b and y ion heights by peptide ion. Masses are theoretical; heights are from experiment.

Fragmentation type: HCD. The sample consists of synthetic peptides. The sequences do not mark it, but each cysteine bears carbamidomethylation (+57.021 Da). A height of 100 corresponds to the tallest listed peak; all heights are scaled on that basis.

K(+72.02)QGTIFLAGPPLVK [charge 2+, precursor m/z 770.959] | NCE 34
```
147.113 = 23 <y1>
246.181 = 15 <y2>
329.182 = 86 <b2>
386.203 = 22 <b3>
456.318 = 19 <y4>
487.251 = 15 <b4>
494.777 = 3 <b9^2>
553.371 = 99 <y5>
600.335 = 3 <b5>
610.392 = 88 <y6>
681.429 = 70 <y7>
794.513 = 43 <y8>
941.582 = 81 <y9>
988.546 = 8 <b9>
1054.666 = 31 <y10>
1155.714 = 19 <y11>
1212.735 = 100 <y12>
1340.794 = 8 <y13>
```

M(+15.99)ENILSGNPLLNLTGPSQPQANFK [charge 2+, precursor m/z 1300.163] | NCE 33
```
147.113 = 11 <y1>
277.085 = 36 <b2>
391.128 = 31 <b3>
479.261 = 20 <y4>
504.212 = 32 <b4>
704.373 = 100 <y6>
1016.516 = 16 <y9>
1073.537 = 39 <y10>
1174.585 = 25 <y11>
1287.669 = 24 <y12>
```

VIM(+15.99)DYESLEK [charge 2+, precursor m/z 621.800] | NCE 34
```
147.113 = 73 <y1>
213.160 = 50 <b2>
276.155 = 19 <y2>
360.195 = 11 <b3>
389.239 = 16 <y3>
475.222 = 14 <b4>
476.271 = 51 <y4>
572.266 = 8 <y9^2>
605.314 = 39 <y5>
768.377 = 48 <y6>
883.404 = 84 <y7>
967.444 = 53 <b8>
1030.440 = 100 <y8>
```

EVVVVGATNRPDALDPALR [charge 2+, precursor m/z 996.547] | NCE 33
```
175.119 = 11 <y1>
229.118 = 4 <b2>
288.203 = 1 <y2>
328.187 = 5 <b3>
427.255 = 3 <b4>
456.293 = 100 <y4>
755.430 = 7 <b8>
755.441 = 7 <y7>
932.026 = 1 <y18^2>
967.521 = 5 <y9>
1025.574 = 2 <b10>
1237.654 = 11 <b12>
1237.665 = 11 <y11>
1308.691 = 1 <b13>
1421.775 = 1 <b14>
1536.802 = 54 <b15>
1817.976 = 1 <b18>
```

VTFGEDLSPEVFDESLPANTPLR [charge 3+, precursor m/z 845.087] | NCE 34
```
175.119 = 34 <y1>
201.123 = 12 <b2>
288.203 = 6 <y2>
384.722 = 9 <y7^2>
600.346 = 8 <y5>
671.383 = 10 <y6>
768.436 = 100 <y7>
881.520 = 9 <y8>
```

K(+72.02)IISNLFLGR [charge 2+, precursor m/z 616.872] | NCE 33
```
175.119 = 11 <y1>
232.140 = 6 <y2>
314.207 = 22 <b2>
345.224 = 5 <y3>
427.292 = 6 <b3>
492.293 = 9 <y4>
605.377 = 6 <y5>
628.366 = 1 <b5>
719.420 = 9 <y6>
741.451 = 1 <b6>
806.452 = 50 <y7>
919.536 = 100 <y8>
1032.620 = 14 <y9>
```